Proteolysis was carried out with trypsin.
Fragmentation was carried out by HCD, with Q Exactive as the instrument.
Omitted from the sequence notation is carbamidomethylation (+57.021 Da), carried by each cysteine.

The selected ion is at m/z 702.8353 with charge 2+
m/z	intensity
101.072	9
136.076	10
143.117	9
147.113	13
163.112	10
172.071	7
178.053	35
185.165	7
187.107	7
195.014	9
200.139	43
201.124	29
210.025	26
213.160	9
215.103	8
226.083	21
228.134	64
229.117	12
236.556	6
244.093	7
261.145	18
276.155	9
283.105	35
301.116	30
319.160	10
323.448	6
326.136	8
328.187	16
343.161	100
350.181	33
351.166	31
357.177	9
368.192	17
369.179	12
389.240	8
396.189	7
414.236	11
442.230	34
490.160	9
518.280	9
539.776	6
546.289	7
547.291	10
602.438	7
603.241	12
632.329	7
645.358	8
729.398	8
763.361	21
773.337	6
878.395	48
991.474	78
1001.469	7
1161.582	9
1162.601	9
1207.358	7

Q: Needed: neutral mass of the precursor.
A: 1403.656 Da, obtained as 2 × (m/z − 1.00728).

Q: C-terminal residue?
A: K, lysine.

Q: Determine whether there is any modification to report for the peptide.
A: No.

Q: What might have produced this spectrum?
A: ENGIIDMNELEK
Confidence: very strong
Alternatives: none

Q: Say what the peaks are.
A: 147.113 -> y1; 226.083 -> b2-H2O; 244.093 -> b2; 276.155 -> y2; 283.105 -> b3-H2O; 301.116 -> b3; 389.240 -> y3; 396.189 -> b4-H2O; 490.160 -> int. DMNE; 518.280 -> y4; 632.329 -> y5; 763.361 -> y6; 773.337 -> b7; 878.395 -> y7; 991.474 -> y8; 1161.582 -> y10
Likely co-fragmented peptide: DIQQCLVNIGDK, charge 2, m/z 701.85; its peaks: 229.117 -> b2; 319.160 -> y3; 357.177 -> b3; 546.289 -> y5; 645.358 -> y6